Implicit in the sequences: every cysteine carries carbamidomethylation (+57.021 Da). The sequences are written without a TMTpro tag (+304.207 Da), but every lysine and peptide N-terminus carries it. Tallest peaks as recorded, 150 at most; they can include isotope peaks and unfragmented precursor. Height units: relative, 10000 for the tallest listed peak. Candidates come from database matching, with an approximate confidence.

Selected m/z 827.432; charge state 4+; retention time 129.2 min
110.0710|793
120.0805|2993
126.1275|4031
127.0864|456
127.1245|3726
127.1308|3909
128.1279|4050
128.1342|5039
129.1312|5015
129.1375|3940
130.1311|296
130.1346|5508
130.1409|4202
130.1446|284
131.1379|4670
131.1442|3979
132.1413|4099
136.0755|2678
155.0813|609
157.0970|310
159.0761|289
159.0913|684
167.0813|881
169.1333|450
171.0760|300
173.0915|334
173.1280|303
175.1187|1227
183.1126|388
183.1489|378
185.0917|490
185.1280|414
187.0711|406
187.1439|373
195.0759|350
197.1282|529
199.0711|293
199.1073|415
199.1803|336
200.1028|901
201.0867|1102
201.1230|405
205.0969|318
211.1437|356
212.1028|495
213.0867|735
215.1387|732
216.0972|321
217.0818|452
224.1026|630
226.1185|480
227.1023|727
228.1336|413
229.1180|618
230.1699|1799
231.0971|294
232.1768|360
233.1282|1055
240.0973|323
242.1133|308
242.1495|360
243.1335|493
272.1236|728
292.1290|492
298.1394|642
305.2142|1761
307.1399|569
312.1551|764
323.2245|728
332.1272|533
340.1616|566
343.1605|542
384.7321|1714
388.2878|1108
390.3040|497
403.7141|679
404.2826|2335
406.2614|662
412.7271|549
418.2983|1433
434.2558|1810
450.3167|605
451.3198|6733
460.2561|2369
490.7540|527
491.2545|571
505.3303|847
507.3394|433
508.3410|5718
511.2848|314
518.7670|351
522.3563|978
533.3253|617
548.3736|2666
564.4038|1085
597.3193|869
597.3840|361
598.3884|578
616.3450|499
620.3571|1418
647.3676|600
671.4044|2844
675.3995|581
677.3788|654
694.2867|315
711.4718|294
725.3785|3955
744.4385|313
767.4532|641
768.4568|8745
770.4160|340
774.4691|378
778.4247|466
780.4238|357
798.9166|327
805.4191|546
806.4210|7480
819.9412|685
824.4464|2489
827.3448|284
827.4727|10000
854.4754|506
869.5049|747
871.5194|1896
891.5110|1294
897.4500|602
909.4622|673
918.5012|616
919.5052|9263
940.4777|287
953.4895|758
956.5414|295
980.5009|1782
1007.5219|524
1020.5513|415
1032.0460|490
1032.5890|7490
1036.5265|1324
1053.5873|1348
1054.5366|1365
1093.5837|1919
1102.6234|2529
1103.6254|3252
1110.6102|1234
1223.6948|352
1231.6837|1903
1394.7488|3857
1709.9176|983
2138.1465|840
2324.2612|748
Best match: VTN[Deamidated]GELLAQYMAEAASELGPSTPYGK 0.99
Theoretical neutral mass: 3305.6987 Da
Bonds covered: 19 of 25
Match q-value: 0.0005
Source protein: Endophilin-B2 (Sh3glb2, Q8R3V5)
Protein's organism: Mus musculus
Residues whose order the peaks leave open: M11-E17
Annotated peaks:
b6 919.5052
y4 768.4568
b7 1032.5890
b5 806.4210
y1 451.3198
y2 508.3410
reporter ion 130.1346
reporter ion 128.1342
reporter ion 129.1312
reporter ion 131.1379
reporter ion 130.1409
reporter ion 132.1413
reporter ion 128.1279
reporter ion 126.1275
reporter ion 131.1442
reporter ion 129.1375
reporter ion 127.1308
b10 1394.7488
reporter ion 127.1245
b8 1103.6254
y3 671.4044
imm. Y 136.0755
b1 404.2826
y8-NH3 1093.5837
b9 1231.6837
tag ion 305.2142
y4²⁺ 384.7321
b3 620.3571
y7 1053.5873
a6 891.5110
y8 1110.6102
int AE 201.0867
int AQ 200.1028
int PS-H2O 167.0813
b2 505.3303
y5 869.5049
int EL-CO 215.1387
int AEA 272.1236
b4 677.3788
int GPS-H2O 224.1026
int GP 155.0813
int AEAA 343.1605
int MAE 332.1272
int EL 243.1335
int QY 292.1290
int PS 185.0917
a5 778.4247
int GP-CO 127.0864
int TN[Deamidated] 217.0818
int TP 199.1073
int LA 185.1280
int GE 187.0711
y9 1223.6948
int AE-CO 173.0915
int PS-CO 157.0970
int GPS 242.1133
reporter ion 130.1311
y6 956.5414
int TN[Deamidated]-H2O 199.0711
int AS 159.0761
reporter ion 130.1446

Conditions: This sample is of Mus musculus origin. Conditions of this sample: material: chondrocytes; extract: total protein (unenriched); fraction: 06. enzyme=trypsin. Data were collected on Orbitrap Fusion Lumos.